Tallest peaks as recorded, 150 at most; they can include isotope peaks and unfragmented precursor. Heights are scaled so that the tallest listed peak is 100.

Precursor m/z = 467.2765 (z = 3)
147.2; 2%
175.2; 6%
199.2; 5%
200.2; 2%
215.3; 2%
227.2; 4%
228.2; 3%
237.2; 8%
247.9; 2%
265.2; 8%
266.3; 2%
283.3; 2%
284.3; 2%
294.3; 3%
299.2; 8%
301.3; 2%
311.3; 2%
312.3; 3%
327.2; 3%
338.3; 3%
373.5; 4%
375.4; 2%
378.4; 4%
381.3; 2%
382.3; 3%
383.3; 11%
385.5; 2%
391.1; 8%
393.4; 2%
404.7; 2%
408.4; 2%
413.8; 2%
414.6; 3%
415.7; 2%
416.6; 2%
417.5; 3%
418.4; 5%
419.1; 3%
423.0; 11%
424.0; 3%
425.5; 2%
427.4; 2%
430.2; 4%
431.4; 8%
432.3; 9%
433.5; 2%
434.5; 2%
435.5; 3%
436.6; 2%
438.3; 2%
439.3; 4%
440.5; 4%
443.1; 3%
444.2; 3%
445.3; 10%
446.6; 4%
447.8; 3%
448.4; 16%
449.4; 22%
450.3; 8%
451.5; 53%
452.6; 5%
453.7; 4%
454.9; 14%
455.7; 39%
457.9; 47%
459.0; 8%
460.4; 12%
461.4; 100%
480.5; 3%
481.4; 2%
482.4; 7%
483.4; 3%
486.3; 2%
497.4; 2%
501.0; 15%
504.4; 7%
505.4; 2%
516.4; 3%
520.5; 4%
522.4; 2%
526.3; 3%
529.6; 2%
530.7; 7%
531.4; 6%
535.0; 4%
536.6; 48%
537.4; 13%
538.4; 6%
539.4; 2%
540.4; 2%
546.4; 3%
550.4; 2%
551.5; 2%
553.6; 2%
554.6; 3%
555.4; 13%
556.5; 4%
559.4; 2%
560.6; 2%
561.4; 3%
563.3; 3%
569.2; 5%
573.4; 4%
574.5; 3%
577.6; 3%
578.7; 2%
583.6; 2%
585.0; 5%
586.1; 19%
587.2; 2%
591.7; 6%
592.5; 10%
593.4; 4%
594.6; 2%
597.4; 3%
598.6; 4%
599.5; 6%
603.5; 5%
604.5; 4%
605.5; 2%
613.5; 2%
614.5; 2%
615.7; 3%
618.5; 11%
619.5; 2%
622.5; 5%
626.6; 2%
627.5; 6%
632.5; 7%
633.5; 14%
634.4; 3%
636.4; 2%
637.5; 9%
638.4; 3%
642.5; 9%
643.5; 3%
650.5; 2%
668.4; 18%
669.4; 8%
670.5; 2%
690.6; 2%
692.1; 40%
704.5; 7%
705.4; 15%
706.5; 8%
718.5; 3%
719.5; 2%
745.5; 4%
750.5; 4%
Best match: QTVAVGVIKEVEK (prob. 0.99)
Mods: none; Calculated mass: 1398.8082 Da; Mass error: -0.4 ppm; Cleavages seen: 6 of 12; Neutral mass: 1398.808 Da; Residues the ladder does not order: Q1-T2, I8-K13
Peaks accounted for: 391.1 [y11+++], 423.0 [y7++], 451.5 [y8++], 461.4 [precursor-H2O+++], 501.0 [y9++], 536.6 [y10++], 586.1 [y11++], 618.5 [b12-H2O++], 745.5 [y6+]

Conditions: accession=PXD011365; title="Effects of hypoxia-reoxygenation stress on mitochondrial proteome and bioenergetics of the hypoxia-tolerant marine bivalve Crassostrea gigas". Organism(s): Magallana gigas. Recorded for this sample: material: gill mitochondria; extract: phosphoprotein-enriched mitochondrial proteins. Protein cleavage by trypsin. Spectra were acquired by CID fragmentation. Fragments were measured at unit resolution, so match them within 0.5 m/z.